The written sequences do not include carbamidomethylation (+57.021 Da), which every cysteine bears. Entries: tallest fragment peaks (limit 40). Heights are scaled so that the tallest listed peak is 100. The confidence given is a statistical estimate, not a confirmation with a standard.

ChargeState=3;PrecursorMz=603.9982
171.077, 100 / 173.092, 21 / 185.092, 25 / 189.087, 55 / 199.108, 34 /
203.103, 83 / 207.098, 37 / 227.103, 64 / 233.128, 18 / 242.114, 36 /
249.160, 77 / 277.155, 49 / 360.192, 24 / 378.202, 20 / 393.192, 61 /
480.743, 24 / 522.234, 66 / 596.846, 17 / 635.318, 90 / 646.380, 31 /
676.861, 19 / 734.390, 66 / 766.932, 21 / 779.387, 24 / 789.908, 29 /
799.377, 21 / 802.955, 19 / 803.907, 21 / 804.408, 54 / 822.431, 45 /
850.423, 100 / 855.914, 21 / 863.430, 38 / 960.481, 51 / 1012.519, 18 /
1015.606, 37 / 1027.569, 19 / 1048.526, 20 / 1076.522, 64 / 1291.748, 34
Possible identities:
- LYTAKGLFRAAVPSGAST [good, 90%]
Chemical formula: C82H132N22O24
Matched intensity: 24%
Measured neutral mass: 1808.973 Da
Residues the ladder does not order: L1-Y2, A4-A11, P13-G15, S17-T18
Fragment matches: [(207.10, "y2"), (277.16, "b2"), (378.20, "b3"), (596.85, "b11^2+"), (1291.75, "b12"), (646.38, "b12^2+"), (766.93, "b15^2+"), (189.09, "y2-H2O"), (360.19, "b3-H2O"), (249.16, "a2"), (242.11, "int PSG")]

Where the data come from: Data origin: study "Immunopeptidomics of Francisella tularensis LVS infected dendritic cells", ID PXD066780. No protease was added before measurement. Data acquired on Q Exactive.